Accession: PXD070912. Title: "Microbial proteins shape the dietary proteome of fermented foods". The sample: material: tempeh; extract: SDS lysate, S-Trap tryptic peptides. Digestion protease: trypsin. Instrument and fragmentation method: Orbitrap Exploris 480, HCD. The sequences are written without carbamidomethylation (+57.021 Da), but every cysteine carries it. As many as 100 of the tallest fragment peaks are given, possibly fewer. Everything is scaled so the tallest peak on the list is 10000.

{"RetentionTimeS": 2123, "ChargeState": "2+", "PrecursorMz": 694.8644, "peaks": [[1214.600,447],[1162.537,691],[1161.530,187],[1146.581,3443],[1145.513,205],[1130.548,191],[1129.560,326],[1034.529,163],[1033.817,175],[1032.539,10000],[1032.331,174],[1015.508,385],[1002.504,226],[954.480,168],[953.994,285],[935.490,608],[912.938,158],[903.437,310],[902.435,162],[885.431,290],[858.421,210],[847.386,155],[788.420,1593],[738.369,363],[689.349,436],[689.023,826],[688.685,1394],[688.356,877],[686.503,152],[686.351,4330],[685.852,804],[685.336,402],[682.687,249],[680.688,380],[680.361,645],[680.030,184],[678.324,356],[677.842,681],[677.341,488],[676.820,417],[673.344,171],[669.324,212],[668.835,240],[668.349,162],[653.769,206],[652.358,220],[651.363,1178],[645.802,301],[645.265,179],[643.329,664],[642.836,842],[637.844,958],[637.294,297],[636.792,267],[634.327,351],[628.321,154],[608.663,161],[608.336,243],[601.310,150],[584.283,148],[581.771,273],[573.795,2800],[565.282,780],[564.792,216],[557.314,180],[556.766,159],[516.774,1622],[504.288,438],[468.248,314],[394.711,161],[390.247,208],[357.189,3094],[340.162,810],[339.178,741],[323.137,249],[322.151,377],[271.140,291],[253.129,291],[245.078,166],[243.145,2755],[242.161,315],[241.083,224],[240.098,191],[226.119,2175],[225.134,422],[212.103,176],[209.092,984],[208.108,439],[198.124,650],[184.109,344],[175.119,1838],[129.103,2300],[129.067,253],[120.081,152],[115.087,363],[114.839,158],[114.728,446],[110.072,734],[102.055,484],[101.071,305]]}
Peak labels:
m/z 175.12: y1
m/z 390.25: y3
m/z 504.29: y4
m/z 651.36: y5
m/z 788.42: y6
m/z 394.71: y6^2
m/z 935.49: y7
m/z 468.25: y7^2
m/z 1032.54: y8
m/z 516.77: y8^2
m/z 1146.58: y9
m/z 573.80: y9^2
m/z 637.84: y10^2
m/z 243.15: b2
m/z 357.19: b3
m/z 601.31: b5
m/z 738.37: b6
m/z 885.43: b7
m/z 1214.60: b10
m/z 634.33: y5-NH3
m/z 1015.51: y8-NH3
m/z 1129.56: y9-NH3
m/z 564.79: y9-H2O^2
m/z 565.28: y9-NH3^2
m/z 225.13: b2-H2O
m/z 226.12: b2-NH3
m/z 339.18: b3-H2O
m/z 340.16: b3-NH3
m/z 584.28: b5-NH3
m/z 685.85: precursor-H2O^2
m/z 686.35: precursor-NH3^2
m/z 184.11: internal NP-CO
m/z 212.10: internal NP
m/z 110.07: immonium H
m/z 120.08: immonium F
Top candidate: NKNPFHFNSKR
Match confidence: confident, 99%
PTMs: none | Calculated monoisotopic mass: 1387.7109 Da | Bonds covered: 9 of 10 | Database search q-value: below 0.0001 | Observed mass: 1387.714 Da